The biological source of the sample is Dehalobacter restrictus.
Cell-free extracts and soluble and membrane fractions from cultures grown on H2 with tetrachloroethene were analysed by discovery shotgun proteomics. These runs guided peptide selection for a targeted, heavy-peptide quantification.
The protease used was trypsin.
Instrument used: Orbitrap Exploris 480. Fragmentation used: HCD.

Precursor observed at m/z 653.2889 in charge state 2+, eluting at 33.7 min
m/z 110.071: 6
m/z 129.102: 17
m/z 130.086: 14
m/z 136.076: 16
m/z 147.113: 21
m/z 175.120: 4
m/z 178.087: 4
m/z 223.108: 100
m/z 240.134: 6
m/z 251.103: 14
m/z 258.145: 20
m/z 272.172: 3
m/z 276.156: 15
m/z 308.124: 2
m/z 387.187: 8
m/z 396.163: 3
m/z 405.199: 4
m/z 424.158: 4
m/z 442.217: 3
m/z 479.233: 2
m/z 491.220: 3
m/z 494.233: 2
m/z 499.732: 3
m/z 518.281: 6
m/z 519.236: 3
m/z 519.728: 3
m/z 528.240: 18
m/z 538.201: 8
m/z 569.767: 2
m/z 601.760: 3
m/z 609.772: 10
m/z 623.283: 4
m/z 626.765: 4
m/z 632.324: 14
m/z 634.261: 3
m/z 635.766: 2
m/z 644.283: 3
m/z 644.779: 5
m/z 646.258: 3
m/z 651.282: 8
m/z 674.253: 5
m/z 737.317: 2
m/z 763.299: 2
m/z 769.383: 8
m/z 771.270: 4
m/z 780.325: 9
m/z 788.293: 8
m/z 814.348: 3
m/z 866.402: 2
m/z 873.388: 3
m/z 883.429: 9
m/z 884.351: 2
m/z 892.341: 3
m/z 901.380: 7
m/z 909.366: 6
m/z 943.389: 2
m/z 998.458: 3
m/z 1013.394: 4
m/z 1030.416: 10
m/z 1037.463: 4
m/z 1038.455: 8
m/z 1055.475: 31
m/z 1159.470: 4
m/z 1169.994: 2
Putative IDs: {"SYGDNHNLEEK": "firm"}
Modified residues: none | Chemical formula: C54H80N16O22 | Precursor error: -0.0 ppm | Explained intensity: 84% | From protein: Histidinol dehydrogenase (hisD, A0A857DL73) | Taxon: Dehalobacter restrictus
Assigned peaks:
- 110.071: Imm-H
- 129.102: y1-H2O
- 130.086: y1-NH3
- 136.076: Imm-Y
- 147.113: y1
- 223.108: a2
- 251.103: b2
- 258.145: y2-H2O
- 276.156: y2
- 308.124: b3
- 387.187: y3-H2O
- 405.199: y3
- 424.158: int(GDNH)
- 442.217: y7^2
- 479.233: int(NHNL)
- 491.220: y8-NH3^2
- 494.233: int(HNLE)
- 499.732: y8^2
- 518.281: y4
- 519.236: y9-H2O^2
- 519.728: y9-NH3^2
- 528.240: y9^2
- 609.772: y10^2
- 632.324: y5
- 644.283: parent-H2O^2
- 644.779: parent-NH3^2
- 646.258: a6
- 674.253: b6
- 769.383: y6
- 771.270: b7-NH3
- 788.293: b7
- 866.402: y7-NH3
- 873.388: a8
- 883.429: y7
- 884.351: b8-NH3
- 901.380: b8
- 998.458: y8
- 1013.394: b9-NH3
- 1030.416: b9
- 1037.463: y9-H2O
- 1038.455: y9-NH3
- 1055.475: y9
- 1159.470: b10